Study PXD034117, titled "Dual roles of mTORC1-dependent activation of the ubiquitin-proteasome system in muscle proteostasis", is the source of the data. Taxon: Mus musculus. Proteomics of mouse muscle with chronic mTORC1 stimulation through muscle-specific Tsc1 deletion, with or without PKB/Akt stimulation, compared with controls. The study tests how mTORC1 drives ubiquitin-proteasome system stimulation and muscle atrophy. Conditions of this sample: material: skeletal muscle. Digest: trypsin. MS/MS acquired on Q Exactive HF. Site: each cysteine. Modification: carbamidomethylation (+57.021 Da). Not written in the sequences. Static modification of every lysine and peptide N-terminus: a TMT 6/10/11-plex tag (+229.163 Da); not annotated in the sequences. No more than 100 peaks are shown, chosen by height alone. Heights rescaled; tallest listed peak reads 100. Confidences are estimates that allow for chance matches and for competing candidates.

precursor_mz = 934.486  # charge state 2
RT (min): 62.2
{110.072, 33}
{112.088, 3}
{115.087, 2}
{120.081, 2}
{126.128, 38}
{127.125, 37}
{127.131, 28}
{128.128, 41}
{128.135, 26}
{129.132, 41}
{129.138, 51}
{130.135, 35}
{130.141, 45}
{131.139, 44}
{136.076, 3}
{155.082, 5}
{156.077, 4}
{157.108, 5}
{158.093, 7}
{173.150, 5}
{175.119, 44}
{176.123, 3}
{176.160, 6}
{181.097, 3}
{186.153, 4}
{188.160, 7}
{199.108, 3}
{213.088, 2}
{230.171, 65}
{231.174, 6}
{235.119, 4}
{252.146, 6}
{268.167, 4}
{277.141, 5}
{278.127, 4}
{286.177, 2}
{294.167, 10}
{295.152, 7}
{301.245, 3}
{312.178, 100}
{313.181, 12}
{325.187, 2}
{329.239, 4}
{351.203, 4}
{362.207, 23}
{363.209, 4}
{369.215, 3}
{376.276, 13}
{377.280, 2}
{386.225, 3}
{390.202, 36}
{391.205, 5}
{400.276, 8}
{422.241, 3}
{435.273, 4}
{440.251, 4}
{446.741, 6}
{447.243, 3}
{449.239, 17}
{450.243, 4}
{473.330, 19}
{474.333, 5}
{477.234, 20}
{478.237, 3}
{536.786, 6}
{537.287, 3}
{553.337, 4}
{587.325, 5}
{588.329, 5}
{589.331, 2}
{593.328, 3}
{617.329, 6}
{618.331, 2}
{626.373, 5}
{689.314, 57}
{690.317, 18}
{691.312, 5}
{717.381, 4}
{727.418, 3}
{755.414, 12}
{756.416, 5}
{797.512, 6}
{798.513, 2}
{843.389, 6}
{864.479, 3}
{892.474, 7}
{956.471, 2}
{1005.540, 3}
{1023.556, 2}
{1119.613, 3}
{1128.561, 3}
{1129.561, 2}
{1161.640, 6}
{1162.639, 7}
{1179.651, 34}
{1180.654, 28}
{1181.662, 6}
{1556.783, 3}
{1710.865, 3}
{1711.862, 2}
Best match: CSPDPGLTALLSDHR
ID confidence: 99%
Modifications: only the fixed ones | Chemical formula: C76[13C]4H131N22[15N]O26S | Calculated mass: 1866.9461 Da | Protein's organism: Mus musculus | Observed mass: 1866.957 Da
Interpreted peaks: 110.072 imm(H), 112.088 imm(R-NH3), 126.128 reporter ion, 127.125 reporter ion, 127.131 reporter ion, 128.128 reporter ion, 128.135 reporter ion, 129.132 reporter ion, 129.138 reporter ion, 130.135 reporter ion, 130.141 reporter ion, 131.139 reporter ion, 155.082 PG internal, 157.108 y1-H2O+, 158.093 y1-NH3+, 175.119 y1+, 176.123 y1+ 13C, 213.088 PD internal, 230.171 intact tag, 231.174 intact tag 13C, 268.167 PGL internal, 286.177 LTA internal, 294.167 y2-H2O+, 295.152 y2-NH3+, 312.178 y2+, 313.181 y2+ 13C, 362.207 a1+, 363.209 a1+ 13C, 369.215 PGLT internal, 390.202 b1+, 391.205 b1+ 13C, 440.251 PGLTA internal, 449.239 a2+, 450.243 a2+ 13C, 477.234 b2+, 478.237 b2+ 13C, 553.337 PGLTAL internal, 689.314 b4+, 690.317 b4+ 13C, 843.389 b6+, 956.471 b7+, 1128.561 b9+, 1129.561 b9+ 13C, 1161.640 y11-H2O+, 1162.639 y11-H2O+ 13C, 1179.651 y11+, 1180.654 y11+ 13C, 1181.662 y11+ 13C2, 1556.783 b13+